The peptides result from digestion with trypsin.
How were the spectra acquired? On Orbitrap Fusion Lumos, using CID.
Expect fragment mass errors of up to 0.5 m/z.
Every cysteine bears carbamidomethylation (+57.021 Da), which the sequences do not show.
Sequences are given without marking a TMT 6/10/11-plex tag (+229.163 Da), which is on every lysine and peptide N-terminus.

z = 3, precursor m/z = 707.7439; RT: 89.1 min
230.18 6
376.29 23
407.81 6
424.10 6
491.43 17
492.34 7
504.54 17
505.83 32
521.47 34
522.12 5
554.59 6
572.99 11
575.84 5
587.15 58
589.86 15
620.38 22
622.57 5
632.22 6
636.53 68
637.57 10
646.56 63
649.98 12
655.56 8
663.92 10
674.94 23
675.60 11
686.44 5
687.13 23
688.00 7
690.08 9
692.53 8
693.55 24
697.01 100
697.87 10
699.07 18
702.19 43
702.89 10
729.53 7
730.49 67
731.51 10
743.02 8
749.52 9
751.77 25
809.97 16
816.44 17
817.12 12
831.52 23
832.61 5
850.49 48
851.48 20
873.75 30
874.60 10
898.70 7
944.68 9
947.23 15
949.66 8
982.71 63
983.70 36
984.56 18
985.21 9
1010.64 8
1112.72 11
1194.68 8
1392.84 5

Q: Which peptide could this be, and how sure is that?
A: KGVAINMVTEEDK
Confidence: 0.99
Close rivals: none close

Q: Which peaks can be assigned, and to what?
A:
- y1, 376.29
- b4 2+, 407.81
- y2, 491.43
- y2 iso1, 492.34
- b6 2+, 521.47
- b7 2+, 587.15
- y3, 620.38
- b8 2+, 636.53
- b9 2+, 687.13
- y10 2+, 690.08
- y11-H2O 2+, 730.49
- y4, 749.52
- b10 2+, 751.77
- b11 2+, 816.44
- y5, 850.49
- y5 iso1, 851.48
- b12 2+, 873.75
- y6, 949.66
- y8, 1194.68

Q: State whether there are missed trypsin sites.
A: 1, on the C-terminal side of K1.

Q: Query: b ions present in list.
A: b4, b6, b7, b8, b9, b10, b11 and b12.

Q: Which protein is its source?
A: Eukaryotic initiation factor 4A-I (EIF4A1, P60842), residues 369 to 381.

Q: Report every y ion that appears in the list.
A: y1, y2, y3, y4, y5, y6, y8 and y10.